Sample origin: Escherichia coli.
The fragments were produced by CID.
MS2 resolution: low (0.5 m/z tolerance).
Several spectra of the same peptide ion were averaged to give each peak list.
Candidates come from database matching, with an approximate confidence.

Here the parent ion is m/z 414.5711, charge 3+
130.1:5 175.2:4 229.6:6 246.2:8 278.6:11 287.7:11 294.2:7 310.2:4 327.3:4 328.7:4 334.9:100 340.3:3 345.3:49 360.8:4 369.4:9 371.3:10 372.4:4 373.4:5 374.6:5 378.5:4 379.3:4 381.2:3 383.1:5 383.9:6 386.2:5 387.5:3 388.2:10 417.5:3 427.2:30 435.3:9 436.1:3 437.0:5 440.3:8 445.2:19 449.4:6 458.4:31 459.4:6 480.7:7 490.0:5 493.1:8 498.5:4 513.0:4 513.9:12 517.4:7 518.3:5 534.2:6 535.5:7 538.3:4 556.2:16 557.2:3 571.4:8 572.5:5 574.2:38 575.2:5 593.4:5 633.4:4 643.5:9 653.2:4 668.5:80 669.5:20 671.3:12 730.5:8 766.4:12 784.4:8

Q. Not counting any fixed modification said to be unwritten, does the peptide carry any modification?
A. No, none to report.

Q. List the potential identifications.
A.
  ESDIEPLIVVK, probability 0.99

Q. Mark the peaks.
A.
mz,ion
130.1,y1-17
246.2,y2
278.6,b5-18^2+
287.7,b5^2+
334.9,y6^2+
345.3,y3
427.2,b4-18
445.2,b4
458.4,y4
459.4,y4 iso1
556.2,b5-18
557.2,b5-18 iso1
571.4,y5
574.2,b5
575.2,b5 iso1
668.5,y6
669.5,y6 iso1
671.3,b6
766.4,b7-18
784.4,b7

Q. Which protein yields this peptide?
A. Bifunctional glutathionylspermidine synthetase/amidase (gss, P0AES0), residues 608 to 618.

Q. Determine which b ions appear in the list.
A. b4, b5, b6 and b7.

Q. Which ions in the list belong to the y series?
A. y2, y3, y4, y5 and y6.

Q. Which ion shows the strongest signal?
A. The annotation at m/z 334.9 is y6^2+, which stands for the last 6 residues (PLIVVK), charge 2+.